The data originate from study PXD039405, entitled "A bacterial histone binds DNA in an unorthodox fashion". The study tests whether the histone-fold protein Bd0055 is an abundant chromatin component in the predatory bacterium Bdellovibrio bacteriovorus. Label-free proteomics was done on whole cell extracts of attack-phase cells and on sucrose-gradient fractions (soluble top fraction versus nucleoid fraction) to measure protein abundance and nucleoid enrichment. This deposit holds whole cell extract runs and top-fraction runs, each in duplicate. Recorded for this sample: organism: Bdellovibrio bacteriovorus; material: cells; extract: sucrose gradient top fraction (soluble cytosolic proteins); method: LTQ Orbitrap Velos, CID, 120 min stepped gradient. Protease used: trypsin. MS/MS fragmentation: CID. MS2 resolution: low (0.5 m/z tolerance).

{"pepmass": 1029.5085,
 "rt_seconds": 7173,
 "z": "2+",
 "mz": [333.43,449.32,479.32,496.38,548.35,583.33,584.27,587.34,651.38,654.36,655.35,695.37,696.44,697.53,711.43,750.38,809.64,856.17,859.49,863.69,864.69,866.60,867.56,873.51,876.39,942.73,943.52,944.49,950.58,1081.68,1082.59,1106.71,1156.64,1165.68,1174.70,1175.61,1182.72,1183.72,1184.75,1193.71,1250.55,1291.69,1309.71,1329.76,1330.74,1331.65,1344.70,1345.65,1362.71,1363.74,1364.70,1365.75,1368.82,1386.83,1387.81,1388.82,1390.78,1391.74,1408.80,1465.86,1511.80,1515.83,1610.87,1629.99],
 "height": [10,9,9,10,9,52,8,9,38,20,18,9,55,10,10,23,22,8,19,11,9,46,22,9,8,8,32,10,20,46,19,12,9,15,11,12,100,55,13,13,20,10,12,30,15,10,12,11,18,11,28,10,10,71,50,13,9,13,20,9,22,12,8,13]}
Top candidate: EALDNEGFTNTGILSYSVK - almost certain
Error: +3.5 ppm
Cleavages seen: 12 of 18
Source protein: Delta-aminolevulinic acid dehydratase (hemB, Q6MHU2)
Protein positions: 190-208
Order not shown by the fragments: E1-D4, N10-T11, S17-K19
Labelled peaks:
y3: 333.43
y4-NH3: 479.32
y4: 496.38
y5: 583.33
y5+i: 584.27
b6-H2O: 654.36
y6: 696.44
y6+i: 697.53
b7-H2O: 711.43
y7: 809.64
b8-NH3: 859.49
y8: 866.60
y8+i: 867.56
b8: 876.39
y9-NH3: 950.58
y10: 1081.68
y10+i: 1082.59
y11-NH3: 1165.68
b11-NH3: 1175.61
y11: 1182.72
y11+i: 1183.72
y12: 1329.76
y12+i: 1330.74
b13-H2O: 1344.70
b13: 1362.71
b13+i: 1363.74
y13-H2O: 1368.82
y13: 1386.83
y13+i: 1387.81
y14: 1515.83
y15: 1629.99